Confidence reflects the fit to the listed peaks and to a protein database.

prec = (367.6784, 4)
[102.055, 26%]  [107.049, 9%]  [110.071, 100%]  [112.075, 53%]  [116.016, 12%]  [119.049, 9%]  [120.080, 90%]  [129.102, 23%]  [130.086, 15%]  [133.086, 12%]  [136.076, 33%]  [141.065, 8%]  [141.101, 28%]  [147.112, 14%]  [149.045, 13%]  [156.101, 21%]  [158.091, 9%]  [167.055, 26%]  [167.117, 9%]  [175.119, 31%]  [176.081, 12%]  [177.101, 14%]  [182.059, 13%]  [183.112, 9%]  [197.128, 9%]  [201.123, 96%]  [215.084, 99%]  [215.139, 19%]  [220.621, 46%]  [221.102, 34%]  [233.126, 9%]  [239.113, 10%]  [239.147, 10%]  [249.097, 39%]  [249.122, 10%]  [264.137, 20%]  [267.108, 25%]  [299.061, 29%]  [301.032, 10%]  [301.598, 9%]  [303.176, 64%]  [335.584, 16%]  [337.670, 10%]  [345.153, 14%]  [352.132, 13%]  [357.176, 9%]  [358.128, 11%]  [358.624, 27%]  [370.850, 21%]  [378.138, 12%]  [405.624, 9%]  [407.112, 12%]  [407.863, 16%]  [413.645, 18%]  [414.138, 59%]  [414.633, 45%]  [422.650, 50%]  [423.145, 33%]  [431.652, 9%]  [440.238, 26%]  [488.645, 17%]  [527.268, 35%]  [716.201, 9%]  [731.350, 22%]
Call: DIEHELGFSHGAR
Probability: 0.99
Theoretical neutral mass: 1466.6902 Da
Protein match: Lipoprotein-releasing system, transmembrane protein LolC (lolC, A0A0K2GDK8)
Residues: 261-273
Observed mass: 1466.684 Da
Peak identities:
- y1, 175.119
- y3, 303.176
- y4, 440.238
- y4(2+), 220.621
- y5, 527.268
- y5(2+), 264.137
- y6(2+), 337.670
- y7, 731.350
- y10(3+), 370.850
- y1-NH3, 158.091
- y7-H2O(2+), 357.176
- a2, 201.123
- imm E, 102.055
- imm H, 110.071
- imm F, 120.080

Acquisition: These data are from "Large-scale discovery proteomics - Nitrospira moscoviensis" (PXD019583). The sample under study is from Nitrospira moscoviensis. Sample details: run type: fraction series; strain: M-1; genome: NZ_CP011801.1; material: cells; medium: NOB mineral salts medium with nitrite; setting: membrane bioreactor, steady state; extract: soluble protein fraction, high pH reversed-phase fractionated; fraction: high pH fraction 3. Enzyme used for proteolysis: trypsin. Which instrument? Q Exactive.